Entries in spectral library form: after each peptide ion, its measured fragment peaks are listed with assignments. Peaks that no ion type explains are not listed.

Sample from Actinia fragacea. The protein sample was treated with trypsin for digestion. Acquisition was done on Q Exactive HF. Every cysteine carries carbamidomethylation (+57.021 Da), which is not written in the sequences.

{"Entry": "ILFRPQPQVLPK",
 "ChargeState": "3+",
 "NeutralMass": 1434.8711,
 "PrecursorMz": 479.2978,
 "MZ": [244.165, 199.180, 605.356, 120.081, 1079.632, 661.899, 129.102, 147.112, 226.154, 227.175, 1051.637, 226.118, 185.164, 357.248, 681.427, 529.285, 130.086, 325.186, 906.537, 213.159, 304.176, 417.258, 438.270, 341.217],
 "y": [100, 57, 44, 29, 28, 28, 26, 22, 18, 15, 14, 13, 11, 10, 9, 8, 8, 7, 5, 5, 5, 5, 5, 4],
 "label": ["y2", "a2", "y10(2+)", "immonium F", "b9", "y11(2+)", "y1-H2O", "y1", "y2-H2O", "b2", "a9", "internal PQ", "internal VL-CO", "y3", "y6", "internal FRPQ", "y1-NH3", "internal PQV", "y8", "internal VL", "internal FR", "internal LFR", "internal PQVL", "y6(2+)"]}
Conf.: confident, 99%

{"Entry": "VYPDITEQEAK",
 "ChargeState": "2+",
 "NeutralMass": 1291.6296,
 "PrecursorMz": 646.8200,
 "MZ": [136.075, 515.755, 1030.504, 235.144, 705.338, 129.102, 933.447, 147.112, 818.427, 218.150, 263.138, 326.169, 201.123, 604.291, 101.071, 130.086, 684.315, 556.256, 245.131, 347.191],
 "y": [100, 82, 80, 79, 46, 45, 40, 38, 37, 18, 17, 13, 12, 12, 12, 12, 9, 8, 7, 7],
 "label": ["immonium Y", "y9(2+)", "y9", "a2", "y6", "y1-H2O", "y8", "y1", "y7", "y2", "b2", "internal PDI", "y2-NH3", "y5", "immonium Q", "y1-NH3", "internal PDITEQ", "internal PDITE", "b2-H2O", "y3"]}
Conf.: confident, 99%

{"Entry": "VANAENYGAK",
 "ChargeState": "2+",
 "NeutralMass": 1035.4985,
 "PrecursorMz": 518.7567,
 "MZ": [129.102, 143.118, 866.398, 171.112, 937.434, 752.355, 552.276, 681.318, 275.171, 438.233, 186.087, 285.155, 147.113, 849.371, 920.406, 158.092, 130.086, 762.339, 136.075, 102.055, 663.310, 315.130, 218.150, 258.145, 201.087, 429.172, 421.210, 257.161],
 "y": [100, 80, 75, 50, 45, 39, 33, 30, 25, 24, 20, 18, 17, 14, 13, 12, 12, 10, 10, 9, 8, 7, 6, 6, 5, 5, 5, 5],
 "label": ["y1-H2O", "a2", "y8", "b2", "y9", "y7", "y5", "y6", "y3", "y4", "internal AN", "b3", "y1", "y8-NH3", "y9-NH3", "internal AN-CO", "y1-NH3", "b7", "immonium Y", "immonium E", "y6-H2O", "internal NAE", "y2", "y3-NH3", "internal AE", "internal NAEN", "y4-NH3", "a3"]}
Conf.: confident, 99%

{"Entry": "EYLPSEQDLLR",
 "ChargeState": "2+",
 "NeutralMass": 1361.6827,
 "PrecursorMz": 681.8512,
 "MZ": [957.497, 265.117, 293.112, 479.252, 136.075, 860.445, 175.118, 275.100, 773.411, 1070.583, 401.286, 644.371, 535.795, 185.092, 516.312, 157.097, 102.055, 288.203, 939.485, 557.218, 101.071, 271.176, 940.473],
 "y": [100, 41, 35, 34, 23, 21, 12, 7, 7, 7, 6, 5, 5, 4, 4, 3, 3, 3, 3, 3, 3, 2, 2],
 "label": ["y8", "a2", "b2", "y8(2+)", "immonium Y", "y7", "y1", "b2-H2O", "y6", "y9", "y3", "y5", "y9(2+)", "internal PS", "y4", "internal PS-CO", "a1", "y2", "y8-H2O", "internal PSEQD", "immonium Q", "y2-NH3", "y8-NH3"]}
Conf.: confident, 99%

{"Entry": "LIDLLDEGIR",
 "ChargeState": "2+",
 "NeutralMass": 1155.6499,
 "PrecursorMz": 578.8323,
 "MZ": [930.485, 199.180, 342.201, 815.460, 702.375, 474.266, 589.291, 227.175, 175.118, 345.223, 1043.570, 201.123, 229.118, 159.076, 288.203, 187.071],
 "y": [100, 67, 28, 25, 24, 24, 20, 15, 9, 8, 7, 7, 6, 2, 2, 2],
 "label": ["y8", "a2", "b3", "y7", "y6", "y4", "y5", "b2", "y1", "y3", "y9", "internal ID-CO", "internal ID", "internal EG-CO", "y2", "internal EG"]}
Conf.: confident, 99%